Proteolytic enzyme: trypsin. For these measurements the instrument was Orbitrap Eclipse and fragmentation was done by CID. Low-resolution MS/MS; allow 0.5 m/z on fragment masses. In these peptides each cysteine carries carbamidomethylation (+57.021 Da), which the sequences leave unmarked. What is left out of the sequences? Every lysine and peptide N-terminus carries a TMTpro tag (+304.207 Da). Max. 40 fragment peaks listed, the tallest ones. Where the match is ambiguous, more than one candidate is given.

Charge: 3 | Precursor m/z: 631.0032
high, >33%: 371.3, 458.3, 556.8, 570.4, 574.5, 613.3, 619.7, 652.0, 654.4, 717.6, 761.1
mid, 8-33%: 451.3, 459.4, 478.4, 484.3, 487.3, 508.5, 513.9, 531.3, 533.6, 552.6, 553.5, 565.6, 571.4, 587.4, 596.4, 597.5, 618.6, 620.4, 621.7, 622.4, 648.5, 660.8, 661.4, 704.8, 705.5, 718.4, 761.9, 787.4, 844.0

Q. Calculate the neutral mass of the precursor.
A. The expression (m/z − 1.00728) × 3 evaluates to 1889.988 Da.

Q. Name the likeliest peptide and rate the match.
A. TFVSSFMSELSPVR
Probability: 99%
Other candidates: none in contention

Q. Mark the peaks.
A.
371.3  y3
458.3  y4
459.4  y4 M+1
533.6  y9 2+
587.4  b8-H2O 2+
596.4  b8 2+
620.4  y11 2+
652.0  b9-H2O 2+
660.8  b9 2+ or y12-H2O 2+
717.6  b10 2+
761.1  b11 2+
787.4  y7